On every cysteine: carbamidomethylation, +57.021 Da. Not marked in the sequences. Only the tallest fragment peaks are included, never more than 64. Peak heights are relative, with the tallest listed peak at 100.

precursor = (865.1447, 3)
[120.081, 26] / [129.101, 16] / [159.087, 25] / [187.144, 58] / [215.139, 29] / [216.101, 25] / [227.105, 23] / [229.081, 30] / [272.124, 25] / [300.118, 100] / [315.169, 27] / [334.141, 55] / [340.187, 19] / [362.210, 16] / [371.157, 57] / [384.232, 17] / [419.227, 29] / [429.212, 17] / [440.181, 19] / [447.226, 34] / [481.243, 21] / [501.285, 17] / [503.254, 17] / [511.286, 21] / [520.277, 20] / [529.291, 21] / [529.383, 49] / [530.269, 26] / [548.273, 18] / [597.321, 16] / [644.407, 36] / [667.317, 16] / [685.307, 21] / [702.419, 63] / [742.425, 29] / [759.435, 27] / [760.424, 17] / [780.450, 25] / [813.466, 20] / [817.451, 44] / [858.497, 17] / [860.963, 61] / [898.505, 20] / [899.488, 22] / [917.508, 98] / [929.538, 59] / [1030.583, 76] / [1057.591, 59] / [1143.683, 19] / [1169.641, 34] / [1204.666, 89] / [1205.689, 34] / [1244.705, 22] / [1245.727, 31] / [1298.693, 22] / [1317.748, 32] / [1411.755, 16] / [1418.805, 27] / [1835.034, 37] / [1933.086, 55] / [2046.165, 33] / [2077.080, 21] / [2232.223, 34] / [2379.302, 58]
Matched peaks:
| m/z | ion |
|---|---|
| 187.144 | y3^2+ +LLK |
| 529.383 | y4 +R |
| 644.407 | y5 +D |
| 759.435 | y6 +D |
| 929.538 | y8 +GL |
| 1057.591 | y9 +Q |
| 1204.666 | y10 +F |
| 1317.748 | y11 +L |
| 1418.805 | y12 +T |
| 817.451 | y15^2+ +GGT |
| 860.963 | y16^2+ +S |
| 917.508 | y17^2+ +L |
| 1933.086 | y18 +V |
| 2046.165 | y19 +I |
| 2232.223 | y21 +GE |
| 2379.302 | y22 +F |
| 215.139 | b2 +TL |
| 362.210 | b3 +F |
| 419.227 | b4 +G |
| 548.273 | b5 +E |
| 760.424 | b7 +IV |
| 129.101 | y1-18 |
| 530.269 | b5-18 |
| 742.425 | b7-18 |
| 520.277 | a5 |
| 315.169 | internal-LSGG |
| 334.141 | internal-FGE |
| 447.226 | internal-LFGE |
| 120.081 | F immonium |
Peptide: TLFGEIVLSGGTTLFQGLDDRLLK
Match probability: 99%
Bonds covered: 17 of 23
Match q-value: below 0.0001
Protein: Actin related protein T2 (ACTRT2, A0A8D0S6Y1)
Precursor neutral mass: 2592.412 Da

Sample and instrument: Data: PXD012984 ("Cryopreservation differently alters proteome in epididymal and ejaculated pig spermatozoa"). Derived from Sus scrofa domesticus. Sample conditions: material: spermatozoa. Protease for the digest: trypsin. The measurements were made on TripleTOF 5600.